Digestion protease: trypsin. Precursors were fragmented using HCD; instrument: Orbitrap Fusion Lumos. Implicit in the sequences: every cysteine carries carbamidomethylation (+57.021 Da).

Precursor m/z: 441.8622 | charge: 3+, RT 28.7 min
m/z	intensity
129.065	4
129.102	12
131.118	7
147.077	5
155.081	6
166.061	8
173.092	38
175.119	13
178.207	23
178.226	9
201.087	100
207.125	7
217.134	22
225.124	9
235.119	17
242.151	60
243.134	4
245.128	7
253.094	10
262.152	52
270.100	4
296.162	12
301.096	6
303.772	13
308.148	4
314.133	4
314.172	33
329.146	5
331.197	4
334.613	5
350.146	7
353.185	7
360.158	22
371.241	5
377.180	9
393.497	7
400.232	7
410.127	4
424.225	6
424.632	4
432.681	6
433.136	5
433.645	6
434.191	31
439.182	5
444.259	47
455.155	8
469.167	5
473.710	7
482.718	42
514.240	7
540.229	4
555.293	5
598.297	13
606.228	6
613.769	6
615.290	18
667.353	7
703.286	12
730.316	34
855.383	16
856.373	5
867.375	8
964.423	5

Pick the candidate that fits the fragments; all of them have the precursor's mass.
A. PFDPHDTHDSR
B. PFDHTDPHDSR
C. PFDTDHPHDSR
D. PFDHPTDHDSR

PFDPHDTHDSR, labeled A. The matched b and y ions number 15 for A, 10 for B, 10 for C and 11 for D.

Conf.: very strong
Fragment matches: 175.119 y1+, 217.134 a2+, 245.128 b2+, 262.152 y2+, 308.148 y5++, 350.146 int(DPH), 360.158 b3+, 377.180 y3+, 434.191 y7++, 469.167 int(DTHD), 473.710 y8-H2O++, 482.718 y8++, 514.240 y4+, 540.229 y9++, 613.769 y10++, 615.290 y5+, 703.286 int(PHDTHD), 730.316 y6+, 867.375 y7+, 964.423 y8+